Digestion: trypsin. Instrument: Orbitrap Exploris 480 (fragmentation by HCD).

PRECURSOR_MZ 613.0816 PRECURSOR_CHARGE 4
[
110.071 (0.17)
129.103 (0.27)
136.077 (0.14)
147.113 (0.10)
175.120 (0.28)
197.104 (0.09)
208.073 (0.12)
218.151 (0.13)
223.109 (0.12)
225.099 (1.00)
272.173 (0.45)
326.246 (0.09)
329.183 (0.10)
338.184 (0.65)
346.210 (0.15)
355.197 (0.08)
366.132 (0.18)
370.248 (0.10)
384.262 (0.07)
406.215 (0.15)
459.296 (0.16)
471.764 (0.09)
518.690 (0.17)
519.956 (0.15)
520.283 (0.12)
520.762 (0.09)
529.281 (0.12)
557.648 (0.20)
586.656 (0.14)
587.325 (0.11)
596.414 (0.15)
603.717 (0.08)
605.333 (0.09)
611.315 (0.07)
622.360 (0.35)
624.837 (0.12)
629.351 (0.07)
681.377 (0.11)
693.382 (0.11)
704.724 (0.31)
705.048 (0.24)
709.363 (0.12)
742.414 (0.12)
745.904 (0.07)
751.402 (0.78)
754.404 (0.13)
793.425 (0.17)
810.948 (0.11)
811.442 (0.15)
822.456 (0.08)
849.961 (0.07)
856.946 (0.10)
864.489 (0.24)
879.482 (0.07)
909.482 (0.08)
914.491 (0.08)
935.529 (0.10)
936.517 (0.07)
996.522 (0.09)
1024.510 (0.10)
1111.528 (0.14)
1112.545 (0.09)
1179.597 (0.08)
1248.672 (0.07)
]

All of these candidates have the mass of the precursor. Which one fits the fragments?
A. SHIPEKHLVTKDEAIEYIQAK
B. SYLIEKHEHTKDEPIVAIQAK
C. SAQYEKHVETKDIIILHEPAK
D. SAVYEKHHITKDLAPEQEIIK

A (SHIPEKHLVTKDEAIEYIQAK). Matched ions (b and y): 24 for A, 4 for B, 2 for C and 1 for D.

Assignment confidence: probable, 90%
What each peak is: immonium H = 110.071; y1-H2O = 129.103; immonium Y = 136.077; y1 = 147.113; a2 = 197.104; y2 = 218.151; b2 = 225.099; y3-NH3 = 329.183; b3 = 338.184; y3 = 346.210; internal PEK = 355.197; b7-H2O²⁺ = 406.215; y4 = 459.296; b8²⁺ = 471.764; b14³⁺ = 529.281; y15³⁺ = 586.656; y5-NH3 = 605.333; y5 = 622.360; y16³⁺ = 629.351; b12²⁺ = 693.382; y18³⁺ = 704.724; y19³⁺ = 742.414; y13-NH3²⁺ = 745.904; y6 = 751.402; y13²⁺ = 754.404; b14²⁺ = 793.425; y14²⁺ = 810.948; y14²⁺ 13C = 811.442; b15²⁺ = 849.961; y7 = 864.489; y15²⁺ = 879.482; b16²⁺ = 914.491; y8 = 935.529; y10 = 1179.597